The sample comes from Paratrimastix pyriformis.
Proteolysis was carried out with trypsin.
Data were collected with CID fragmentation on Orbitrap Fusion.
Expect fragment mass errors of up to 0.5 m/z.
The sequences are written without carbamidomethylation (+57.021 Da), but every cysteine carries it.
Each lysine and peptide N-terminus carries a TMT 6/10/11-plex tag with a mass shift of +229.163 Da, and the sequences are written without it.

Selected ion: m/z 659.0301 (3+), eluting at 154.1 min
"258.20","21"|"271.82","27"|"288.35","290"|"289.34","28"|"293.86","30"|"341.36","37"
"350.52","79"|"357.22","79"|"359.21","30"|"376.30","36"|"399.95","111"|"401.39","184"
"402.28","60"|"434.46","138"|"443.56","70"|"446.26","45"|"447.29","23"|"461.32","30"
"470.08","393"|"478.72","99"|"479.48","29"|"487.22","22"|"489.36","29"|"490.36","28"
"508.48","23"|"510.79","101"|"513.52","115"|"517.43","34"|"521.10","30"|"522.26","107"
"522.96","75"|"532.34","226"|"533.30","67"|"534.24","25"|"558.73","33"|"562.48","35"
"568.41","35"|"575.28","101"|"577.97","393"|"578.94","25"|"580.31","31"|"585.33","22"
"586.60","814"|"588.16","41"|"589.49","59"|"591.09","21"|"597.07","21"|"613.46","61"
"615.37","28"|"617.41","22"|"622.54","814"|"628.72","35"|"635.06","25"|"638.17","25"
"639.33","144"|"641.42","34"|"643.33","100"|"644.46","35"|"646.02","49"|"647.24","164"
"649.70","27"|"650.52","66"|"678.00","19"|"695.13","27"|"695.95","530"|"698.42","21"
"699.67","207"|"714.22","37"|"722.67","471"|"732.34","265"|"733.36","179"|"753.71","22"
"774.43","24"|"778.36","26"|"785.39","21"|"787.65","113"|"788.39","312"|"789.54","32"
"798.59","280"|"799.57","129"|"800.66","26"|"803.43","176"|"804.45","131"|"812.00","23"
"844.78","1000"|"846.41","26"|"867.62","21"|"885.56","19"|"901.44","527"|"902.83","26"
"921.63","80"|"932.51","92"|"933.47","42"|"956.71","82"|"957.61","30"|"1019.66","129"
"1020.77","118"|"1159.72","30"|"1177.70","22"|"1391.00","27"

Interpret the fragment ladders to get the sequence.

The precursor is at m/z 659.0301, its charge is 3+, and its neutral mass is 1974.068 Da.

y series read C-terminus first; origin at water plus a proton (19.018):
y2 288.35: +269.33 = maybe L/I + R; order not shown
y3 401.39: +113.04 = L/I
y4 532.34: +130.95 = M
y6 732.34: +200.00 = maybe A + E, or L/I + S, or T + V; order not shown
y7 803.43: +71.09 = A
y8 932.51: +129.08 = E
y9 1019.66: +87.15 = S
y11 1177.70: +158.04 = maybe A + S, or G + T; order not shown
Gap between the last y ion and the whole peptide (MH+): 797.38 = a gap (residues unknown)

b fragments, read from the N-terminus, starting with one proton (1.007):
b1 359.21: +358.20 = E with the terminal +229.16
b2 487.22: +128.01 = Q
b4 699.67: +212.45 = maybe D + P, or L/I + V; order not shown
b5 798.59: +98.92 = V
b6 885.56: +86.97 = S
b7 956.71: +71.15 = A

So far the sequence reads EQ<gap 212.45>VSASEA<gap 200.00>ML<gap 269.33>, with masses in place of the unread parts. Each L may be isoleucine.

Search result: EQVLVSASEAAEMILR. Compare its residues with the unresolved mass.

212.45: VL, 212.152 by calculation
200.00: AE, 200.080 by calculation
269.33: LR, 269.185 by calculation
Peptide mass: 1974.066 Da (calculated).

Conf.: high, 99%
Peak identities: 844.78 (b14++), 622.54 (b10++), 586.60 (b3 or b9++), 901.44 (b15++), 722.67 (b12++), 577.97 (b9-H2O++), 788.39 (b13++), 288.35 (y2), 798.59 (b5), 732.34 (y6), 532.34 (y4), 699.67 (b4), 401.39 (y3), 803.43 (y7), 639.33 (y12++), 799.57 (b5 M+1), 1019.66 (y9), 513.52 (b8-H2O++), 399.95 (b5++), 522.26 (b8++), 643.33 (y5-H2O), 932.51 (y8), 956.71 (b7), 533.30 (y4 M+1), 589.49 (y11++), 933.47 (y8 M+1), 568.41 (b3-H2O), 359.21 (b1), 957.61 (b7 M+1), 487.22 (b2), 1177.70 (y11), 867.62 (b6-H2O), 885.56 (b6)